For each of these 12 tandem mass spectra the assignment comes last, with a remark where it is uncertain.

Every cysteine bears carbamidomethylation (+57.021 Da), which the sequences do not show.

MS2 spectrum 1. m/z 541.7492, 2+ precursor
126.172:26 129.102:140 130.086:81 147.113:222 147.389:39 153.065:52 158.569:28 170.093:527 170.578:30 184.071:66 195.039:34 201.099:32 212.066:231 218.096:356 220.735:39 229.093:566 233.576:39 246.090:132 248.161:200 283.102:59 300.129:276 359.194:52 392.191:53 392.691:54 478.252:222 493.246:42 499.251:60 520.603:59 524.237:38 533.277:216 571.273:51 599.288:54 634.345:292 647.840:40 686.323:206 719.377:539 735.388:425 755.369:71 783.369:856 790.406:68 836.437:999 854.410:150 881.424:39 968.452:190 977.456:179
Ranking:
#1 NNAPSGFTM(+15.99)K (0.99)
What each peak is: 147.113: y1 | 599.288: y5 | 686.323: y6 | 783.369: y7 | 392.191: y7^2 | 854.410: y8 | 968.452: y9 | 229.093: b2 | 300.129: b3 | 129.102: y1-H2O | 130.086: y1-NH3 | 719.377: y7-CH4SO | 212.066: b2-NH3 | 283.102: b3-NH3 | 201.099: a2 | 392.691: y7^2 13C

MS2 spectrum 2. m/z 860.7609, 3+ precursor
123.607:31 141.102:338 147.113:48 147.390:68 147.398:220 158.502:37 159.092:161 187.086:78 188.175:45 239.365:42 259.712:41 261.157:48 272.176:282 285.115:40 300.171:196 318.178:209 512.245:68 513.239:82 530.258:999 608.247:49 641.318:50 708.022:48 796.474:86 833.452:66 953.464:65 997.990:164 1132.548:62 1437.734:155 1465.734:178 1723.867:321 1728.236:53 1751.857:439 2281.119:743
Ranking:
#1 LWGGTAPALSRPSEDGSPSAIPDGNK (0.60)
#2 other (0.40)
What each peak is: 147.113: y1 | 261.157: y2 | 318.178: y3 | 530.258: y5 | 997.990: y20^2 | 2281.119: y24 | 300.171: b2 | 512.245: y5-H2O | 1132.548: y24-NH3^2 | 272.176: a2 | 159.092: imm. W

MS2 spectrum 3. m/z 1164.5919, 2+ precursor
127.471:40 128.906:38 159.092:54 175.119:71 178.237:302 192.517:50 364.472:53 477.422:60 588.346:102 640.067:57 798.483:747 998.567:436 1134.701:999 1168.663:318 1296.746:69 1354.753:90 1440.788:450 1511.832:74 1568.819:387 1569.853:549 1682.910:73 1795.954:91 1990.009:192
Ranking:
#1 MGWSAGGLGASGQGIAEPISGGIVR (0.90)
What each peak is: 175.119: y1 | 588.346: y6 | 798.483: y8 | 998.567: y10 | 1168.663: y12 | 1296.746: y13 | 1440.788: y15 | 1511.832: y16 | 1568.819: y17 | 1795.954: y20 | 159.092: imm. W

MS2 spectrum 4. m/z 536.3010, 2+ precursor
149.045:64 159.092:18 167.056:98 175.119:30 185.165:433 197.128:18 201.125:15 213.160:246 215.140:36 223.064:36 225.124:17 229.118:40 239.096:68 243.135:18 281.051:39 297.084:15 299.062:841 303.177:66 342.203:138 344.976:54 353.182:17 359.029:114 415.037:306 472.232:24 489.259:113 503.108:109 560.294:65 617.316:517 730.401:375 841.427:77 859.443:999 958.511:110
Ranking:
#1 LVELGAWGAR (0.99)
What each peak is: 175.119: y1 | 303.177: y3 | 489.259: y4 | 560.294: y5 | 617.316: y6 | 730.401: y7 | 859.443: y8 | 958.511: y9 | 213.160: b2 | 342.203: b3 | 472.232: y4-NH3 | 841.427: y8-H2O | 185.165: a2 | 201.125: int. VE-CO | 215.140: int. EL-CO | 225.124: int. EL-H2O | 229.118: int. VE | 243.135: int. EL | 159.092: imm. W

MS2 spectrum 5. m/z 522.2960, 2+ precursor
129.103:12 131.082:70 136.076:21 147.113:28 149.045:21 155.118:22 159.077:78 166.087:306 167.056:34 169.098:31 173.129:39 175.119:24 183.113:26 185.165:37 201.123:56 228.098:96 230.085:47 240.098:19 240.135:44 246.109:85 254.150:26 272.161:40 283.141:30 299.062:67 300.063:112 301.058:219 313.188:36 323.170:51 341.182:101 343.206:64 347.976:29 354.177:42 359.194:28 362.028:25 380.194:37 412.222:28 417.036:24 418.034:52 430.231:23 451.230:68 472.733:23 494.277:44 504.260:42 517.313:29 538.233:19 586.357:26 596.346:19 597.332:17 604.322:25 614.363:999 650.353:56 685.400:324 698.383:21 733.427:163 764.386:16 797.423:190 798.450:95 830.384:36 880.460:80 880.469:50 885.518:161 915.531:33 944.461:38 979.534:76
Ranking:
#1 SASLAPAALSR (0.99)
What each peak is: 175.119: y1 | 517.313: y5 | 614.363: y6 | 685.400: y7 | 343.206: y7^2 | 885.518: y9 | 159.077: b2 | 246.109: b3 | 359.194: b4 | 430.231: b5 | 597.332: y6-NH3 | 228.098: b3-H2O | 341.182: b4-H2O | 412.222: b5-H2O | 131.082: a2 | 169.098: int. AP | 173.129: int. SL-CO | 183.113: int. SL-H2O | 201.123: int. SL | 240.135: int. APA | 254.150: int. ASL-H2O | 272.161: int. ASL

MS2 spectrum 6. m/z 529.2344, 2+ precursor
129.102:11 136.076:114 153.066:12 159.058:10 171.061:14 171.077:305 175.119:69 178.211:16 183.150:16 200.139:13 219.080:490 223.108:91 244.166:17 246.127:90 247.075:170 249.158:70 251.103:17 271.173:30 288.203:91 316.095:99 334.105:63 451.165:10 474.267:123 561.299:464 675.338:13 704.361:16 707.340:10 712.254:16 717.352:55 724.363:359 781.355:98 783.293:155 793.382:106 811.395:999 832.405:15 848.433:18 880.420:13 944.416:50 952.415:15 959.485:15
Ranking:
#1 DMSYSGELR (0.99)
What each peak is: 175.119: y1 | 288.203: y2 | 474.267: y4 | 561.299: y5 | 724.363: y6 | 811.395: y7 | 247.075: b2 | 334.105: b3 | 707.340: y6-NH3 | 793.382: y7-H2O | 316.095: b3-H2O | 219.080: a2 | 223.108: int. SY-CO | 251.103: int. SY | 136.076: imm. Y

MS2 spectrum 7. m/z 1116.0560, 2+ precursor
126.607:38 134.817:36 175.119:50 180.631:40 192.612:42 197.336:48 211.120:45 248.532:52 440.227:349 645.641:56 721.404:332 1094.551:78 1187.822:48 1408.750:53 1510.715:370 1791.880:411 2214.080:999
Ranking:
#1 RAPDAVVEQQTAEDQAALYR (0.60)
#2 other (0.40)
What each peak is: 175.119: y1 | 721.404: y6 | 1791.880: y16 | 440.227: b4 | 1094.551: b10 | 1510.715: b14 | 211.120: b2-NH3

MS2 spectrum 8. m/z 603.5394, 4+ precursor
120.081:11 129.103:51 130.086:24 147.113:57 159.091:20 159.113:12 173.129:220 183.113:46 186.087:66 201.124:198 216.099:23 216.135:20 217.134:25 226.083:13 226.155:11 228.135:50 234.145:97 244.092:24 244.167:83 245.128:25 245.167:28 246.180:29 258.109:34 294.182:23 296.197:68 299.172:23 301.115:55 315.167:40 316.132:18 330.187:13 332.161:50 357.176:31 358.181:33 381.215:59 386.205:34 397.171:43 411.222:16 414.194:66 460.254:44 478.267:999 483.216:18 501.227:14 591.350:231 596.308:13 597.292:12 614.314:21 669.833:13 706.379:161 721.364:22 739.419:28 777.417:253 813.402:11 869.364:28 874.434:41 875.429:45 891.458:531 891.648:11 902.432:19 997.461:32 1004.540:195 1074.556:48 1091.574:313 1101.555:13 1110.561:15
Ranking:
#1 ADNEAVSVTWEVIKEEDDHPK (0.90)
What each peak is: 147.113: y1 | 244.167: y2 | 869.364: y7 | 997.461: y8 | 669.833: y11^2 | 813.402: y13^2 | 301.115: b3 | 129.103: y1-H2O | 130.086: y1-NH3 | 226.155: y2-H2O | 596.308: y10-H2O^2 | 159.091: imm. W

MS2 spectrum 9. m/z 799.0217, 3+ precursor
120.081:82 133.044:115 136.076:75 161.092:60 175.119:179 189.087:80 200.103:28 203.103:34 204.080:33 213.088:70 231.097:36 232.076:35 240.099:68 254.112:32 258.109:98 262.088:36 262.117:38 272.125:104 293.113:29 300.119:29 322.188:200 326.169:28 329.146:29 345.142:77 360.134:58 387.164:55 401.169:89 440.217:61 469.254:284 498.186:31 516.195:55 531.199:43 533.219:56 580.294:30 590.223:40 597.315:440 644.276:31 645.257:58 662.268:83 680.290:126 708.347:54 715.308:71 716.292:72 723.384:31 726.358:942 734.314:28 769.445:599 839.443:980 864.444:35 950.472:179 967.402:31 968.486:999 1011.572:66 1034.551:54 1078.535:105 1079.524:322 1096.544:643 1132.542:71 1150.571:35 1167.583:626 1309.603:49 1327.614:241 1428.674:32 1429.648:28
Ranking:
#1 STTENFASETCAQEIEQFFR (0.99)
What each peak is: 175.119: y1 | 322.188: y2 | 469.254: y3 | 597.315: y4 | 726.358: y5 | 839.443: y6 | 968.486: y7 | 1096.544: y8 | 1167.583: y9 | 1327.614: y10 | 189.087: b2 | 533.219: b5 | 680.290: b6 | 967.402: b9 | 580.294: y4-NH3 | 708.347: y5-H2O | 950.472: y7-H2O | 1078.535: y8-H2O | 1079.524: y8-NH3 | 1309.603: y10-H2O | 272.125: b3-H2O | 401.169: b4-H2O | 516.195: b5-NH3 | 161.092: a2 | 200.103: int. AQ | 203.103: int. TT | 204.080: int. CA-CO | 213.088: int. TE-H2O | 231.097: int. TE | 232.076: int. CA | 240.099: int. QE-H2O | 258.109: int. QE | 262.088: int. TC | 262.117: int. NF | 329.146: int. AQE | 345.142: int. TEN | 360.134: int. CAQ | 120.081: imm. F | 133.044: imm. C(cam)

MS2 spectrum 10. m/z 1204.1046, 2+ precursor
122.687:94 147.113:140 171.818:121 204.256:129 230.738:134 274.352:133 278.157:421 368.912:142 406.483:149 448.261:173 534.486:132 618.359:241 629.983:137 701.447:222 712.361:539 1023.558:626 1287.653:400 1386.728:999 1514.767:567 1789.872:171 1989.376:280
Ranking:
#1 RVPETEPTITYVQCDGLAVMK (0.90)
What each peak is: 147.113: y1 | 278.157: y2 | 448.261: y4 | 618.359: y6 | 712.361: b6 | 1023.558: b9 | 1287.653: b11 | 1386.728: b12 | 1514.767: b13 | 1789.872: b15

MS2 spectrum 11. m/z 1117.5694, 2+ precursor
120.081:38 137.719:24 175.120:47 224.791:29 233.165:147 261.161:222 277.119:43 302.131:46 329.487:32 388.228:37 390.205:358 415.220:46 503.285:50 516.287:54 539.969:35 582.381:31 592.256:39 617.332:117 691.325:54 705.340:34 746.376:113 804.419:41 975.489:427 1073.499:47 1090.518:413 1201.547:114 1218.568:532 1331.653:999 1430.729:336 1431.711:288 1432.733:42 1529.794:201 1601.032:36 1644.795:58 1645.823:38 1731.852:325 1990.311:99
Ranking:
#1 LFEISDVVLQDSAAETGAVNR (0.99)
What each peak is: 175.120: y1 | 388.228: y3 | 516.287: y5 | 617.332: y6 | 746.376: y7 | 975.489: y10 | 1090.518: y11 | 1218.568: y12 | 1331.653: y13 | 1430.729: y14 | 1529.794: y15 | 1644.795: y16 | 1731.852: y17 | 261.161: b2 | 390.205: b3 | 503.285: b4 | 705.340: b6 | 804.419: b7 | 1073.499: y11-NH3 | 1201.547: y12-NH3 | 233.165: a2 | 277.119: int. FE | 415.220: int. ISDV | 120.081: imm. F

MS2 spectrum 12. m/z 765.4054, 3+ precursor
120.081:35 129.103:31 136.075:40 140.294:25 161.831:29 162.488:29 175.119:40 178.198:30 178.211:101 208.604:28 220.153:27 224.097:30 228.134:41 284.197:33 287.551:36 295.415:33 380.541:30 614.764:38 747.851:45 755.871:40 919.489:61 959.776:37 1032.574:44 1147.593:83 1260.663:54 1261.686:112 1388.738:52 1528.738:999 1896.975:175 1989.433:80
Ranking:
#1 LGLNPTFYQLDITNNESVKK (0.90)
What each peak is: 919.489: y8 | 1032.574: y9 | 1260.663: y11 | 1388.738: y12 | 1896.975: y16 | 284.197: b3 | 1147.593: b10 | 129.103: y1-H2O | 120.081: imm. F | 136.075: imm. Y

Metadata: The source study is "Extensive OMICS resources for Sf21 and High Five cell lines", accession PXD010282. Species listed for the study: Spodoptera frugiperda and Trichoplusia ni. Proteins were subjected to digestion with trypsin. Fragment peaks have been charge-reduced to 1+ wherever their charge could be determined.